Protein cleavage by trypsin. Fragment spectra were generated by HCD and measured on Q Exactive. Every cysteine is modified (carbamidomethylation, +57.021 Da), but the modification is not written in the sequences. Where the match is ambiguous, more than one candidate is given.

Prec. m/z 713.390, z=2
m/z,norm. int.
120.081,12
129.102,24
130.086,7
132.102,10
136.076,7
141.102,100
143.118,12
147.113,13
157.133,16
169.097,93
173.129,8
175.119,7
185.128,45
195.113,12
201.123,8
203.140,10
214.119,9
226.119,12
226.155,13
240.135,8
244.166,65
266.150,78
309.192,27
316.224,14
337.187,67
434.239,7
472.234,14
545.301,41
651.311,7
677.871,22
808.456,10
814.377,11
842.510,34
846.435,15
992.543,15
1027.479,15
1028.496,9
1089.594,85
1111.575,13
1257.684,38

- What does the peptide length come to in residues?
  Length: 15 residues.

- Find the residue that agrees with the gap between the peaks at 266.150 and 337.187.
  The gap equals 71.037 and corresponds to alanine (A), which has a residue mass of 71.037.

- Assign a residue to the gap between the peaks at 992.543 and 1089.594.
  Difference 97.051, in line with proline (P) (residue mass 97.053).

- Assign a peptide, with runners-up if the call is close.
  APPAPPSPSPSPVPK
Probability: 0.99
Lower-ranked matches: n/a

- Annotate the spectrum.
  129.102 y1-H2O; 130.086 y1-NH3; 141.102 a2; 147.113 y1; 169.097 b2; 195.113 internal PP; 226.155 y2-H2O; 244.166 y2; 266.150 b3; 309.192 a4; 337.187 b4; 434.239 b5; 545.301 y11^2; 677.871 y14^2; 808.456 y8; 992.543 y10; 1089.594 y11; 1257.684 y13